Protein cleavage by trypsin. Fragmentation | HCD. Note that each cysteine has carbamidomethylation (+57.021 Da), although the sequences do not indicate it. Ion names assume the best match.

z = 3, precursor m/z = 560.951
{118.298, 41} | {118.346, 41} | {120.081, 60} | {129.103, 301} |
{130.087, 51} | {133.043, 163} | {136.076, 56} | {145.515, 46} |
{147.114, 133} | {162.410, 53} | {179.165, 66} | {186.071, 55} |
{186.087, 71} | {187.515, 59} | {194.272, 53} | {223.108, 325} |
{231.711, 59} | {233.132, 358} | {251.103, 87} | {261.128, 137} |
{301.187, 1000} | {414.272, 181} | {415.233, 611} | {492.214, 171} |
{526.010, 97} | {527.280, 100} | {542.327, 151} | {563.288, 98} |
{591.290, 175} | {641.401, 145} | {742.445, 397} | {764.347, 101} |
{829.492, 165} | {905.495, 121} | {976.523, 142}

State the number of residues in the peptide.
It has 16 residues.

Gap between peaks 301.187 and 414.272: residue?
A residue mass of 113.084, that of leucine or isoleucine (L/I), matches the observed gap of 113.085.

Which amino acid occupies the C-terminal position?
Lysine [K].

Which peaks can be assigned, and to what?
ion	m/z
y1	147.114
y3	301.187
y4	414.272
y5	542.327
y6	641.401
y7	742.445
y8	829.492
b2	261.128
b5	492.214
b6	591.290
y1-H2O	129.103
y1-NH3	130.087
a2	233.132
a6	563.288
Imm-C(cam)	133.043

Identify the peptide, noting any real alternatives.
1. M(ox)LSSGVCTSTVQLPGK, probability 99%